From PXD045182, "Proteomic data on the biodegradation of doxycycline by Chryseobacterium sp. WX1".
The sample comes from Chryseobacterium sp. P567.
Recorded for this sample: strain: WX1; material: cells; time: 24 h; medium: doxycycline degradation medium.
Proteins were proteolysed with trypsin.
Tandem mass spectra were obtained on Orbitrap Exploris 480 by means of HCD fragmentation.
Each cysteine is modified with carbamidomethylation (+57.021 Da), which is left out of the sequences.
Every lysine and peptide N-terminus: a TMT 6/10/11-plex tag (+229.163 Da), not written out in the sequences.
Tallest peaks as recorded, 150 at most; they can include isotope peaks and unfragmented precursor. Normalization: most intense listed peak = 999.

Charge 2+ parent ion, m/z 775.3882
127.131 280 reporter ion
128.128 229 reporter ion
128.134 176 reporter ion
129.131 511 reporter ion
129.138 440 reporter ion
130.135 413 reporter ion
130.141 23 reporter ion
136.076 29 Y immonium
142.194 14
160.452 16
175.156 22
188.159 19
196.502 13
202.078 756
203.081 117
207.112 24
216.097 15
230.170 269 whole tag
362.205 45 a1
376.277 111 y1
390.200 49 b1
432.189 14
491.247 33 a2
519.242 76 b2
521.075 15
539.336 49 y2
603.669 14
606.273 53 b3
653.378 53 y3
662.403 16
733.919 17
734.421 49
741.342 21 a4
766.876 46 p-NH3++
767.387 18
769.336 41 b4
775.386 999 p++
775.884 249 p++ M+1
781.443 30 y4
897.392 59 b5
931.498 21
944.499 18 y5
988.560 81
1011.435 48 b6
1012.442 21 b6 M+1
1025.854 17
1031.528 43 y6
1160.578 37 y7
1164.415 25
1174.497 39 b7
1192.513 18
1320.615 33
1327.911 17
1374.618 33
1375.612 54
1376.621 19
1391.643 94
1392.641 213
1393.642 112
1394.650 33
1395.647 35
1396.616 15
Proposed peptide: CESYQNYK [0.99]
Chemical formula: C62[13C]8H106N14[15N]2O21S | Monoisotopic mass: 1548.7648 Da | Matched intensity: 70% | Cleavages seen: 7 of 7 | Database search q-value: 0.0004 | Cleavage: one end was not made by the enzyme